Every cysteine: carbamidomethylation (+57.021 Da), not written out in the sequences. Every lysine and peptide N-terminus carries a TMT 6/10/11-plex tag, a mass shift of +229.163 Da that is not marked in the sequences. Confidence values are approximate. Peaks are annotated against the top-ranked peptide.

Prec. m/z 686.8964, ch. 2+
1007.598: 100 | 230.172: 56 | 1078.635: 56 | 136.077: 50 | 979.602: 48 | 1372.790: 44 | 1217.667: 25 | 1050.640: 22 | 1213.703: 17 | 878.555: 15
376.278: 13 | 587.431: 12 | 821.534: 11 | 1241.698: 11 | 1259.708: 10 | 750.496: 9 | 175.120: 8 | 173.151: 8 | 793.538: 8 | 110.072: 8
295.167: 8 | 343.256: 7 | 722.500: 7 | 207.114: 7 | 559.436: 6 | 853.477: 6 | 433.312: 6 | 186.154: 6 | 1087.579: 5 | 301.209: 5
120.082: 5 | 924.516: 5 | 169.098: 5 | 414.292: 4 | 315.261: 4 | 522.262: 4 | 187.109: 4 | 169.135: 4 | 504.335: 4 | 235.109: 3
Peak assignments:
295.167: y2
587.431: b1
750.496: b2
821.534: b3
878.555: b4
1007.598: b5
1078.635: b6
1241.698: b7
559.436: a1
722.500: a2
793.538: a3
979.602: a5
1050.640: a6
1213.703: a7
1372.790: p
207.114: int. YA-CO
235.109: int. YA
136.077: immonium Y
230.172: whole tag
Best candidate: KYAGEAYL
P(correct): 99%
Elemental formula: C59[13C]8H103N11[15N]2O17
Error: -1.6 ppm
Explained intensity: 77%
Backbone bonds with an ion: 7 of 7
Specificity: one end was not made by the enzyme
Order not fixed by the main ion series: none

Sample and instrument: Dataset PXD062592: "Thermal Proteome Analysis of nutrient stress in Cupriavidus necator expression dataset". The analysed material came from Cupriavidus necator H16. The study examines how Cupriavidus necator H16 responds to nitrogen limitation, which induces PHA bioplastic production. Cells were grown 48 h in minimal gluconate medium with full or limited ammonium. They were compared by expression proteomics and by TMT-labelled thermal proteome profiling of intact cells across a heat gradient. Sample details: strain: H16; material: cells. Enzyme used for proteolysis: trypsin. What were the spectra measured on? Q Exactive. Peaks come from MaxQuant's processed lists, in which most multiply charged fragments are given as 1+.